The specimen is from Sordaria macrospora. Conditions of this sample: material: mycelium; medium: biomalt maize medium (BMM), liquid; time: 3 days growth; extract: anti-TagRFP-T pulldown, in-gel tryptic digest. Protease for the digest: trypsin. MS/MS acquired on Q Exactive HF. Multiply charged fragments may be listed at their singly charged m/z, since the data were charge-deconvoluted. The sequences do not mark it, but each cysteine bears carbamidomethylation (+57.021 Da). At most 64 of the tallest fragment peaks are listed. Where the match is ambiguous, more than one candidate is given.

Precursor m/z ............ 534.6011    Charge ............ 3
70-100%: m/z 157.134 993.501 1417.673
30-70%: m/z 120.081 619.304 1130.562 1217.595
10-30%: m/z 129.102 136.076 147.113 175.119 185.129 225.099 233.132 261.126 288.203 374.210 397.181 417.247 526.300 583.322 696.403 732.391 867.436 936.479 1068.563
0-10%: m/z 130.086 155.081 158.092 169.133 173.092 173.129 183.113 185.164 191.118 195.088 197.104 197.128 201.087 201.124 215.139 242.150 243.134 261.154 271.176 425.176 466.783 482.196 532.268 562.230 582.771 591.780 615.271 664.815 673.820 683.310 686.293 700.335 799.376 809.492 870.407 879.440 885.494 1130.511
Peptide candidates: {"ALAESHGGFLSDEIR": "firm"}
PTMs: none
Chemical formula: C69H108N20O24
Monoisotopic mass: 1600.7845 Da
Intensity explained: 68%
Bond coverage: 12 of 14
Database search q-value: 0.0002
Protein match: Rab-GAP TBC domain-containing protein (SMACR_01716, A0A8S8ZYF8)
Position in protein: 44-58
Taxon: Sordaria macrospora
Neutral mass: 1600.781 Da
Peak annotations:
120.081  imm F
157.134  a2
158.092  y1-NH3
173.092  int(AE-CO)
173.129  int(LS-CO)
175.119  y1
183.113  int(LS-H2O)
185.129  b2
195.088  int(HG)
197.104  int(SH-CO)
201.087  int(AE)
201.124  int(LS)
215.139  int(EI-CO)
225.099  int(SH)
243.134  int(EI)
271.176  y2-NH3
288.203  y2
417.247  y3
425.176  int(AESH)
532.268  y4
619.304  y5
664.815  y12-H2O++
673.820  y12++
700.335  y13-H2O++
732.391  y6
870.407  b9
936.479  y8
993.501  y9
1130.562  y10
1217.595  y11
1417.673  y13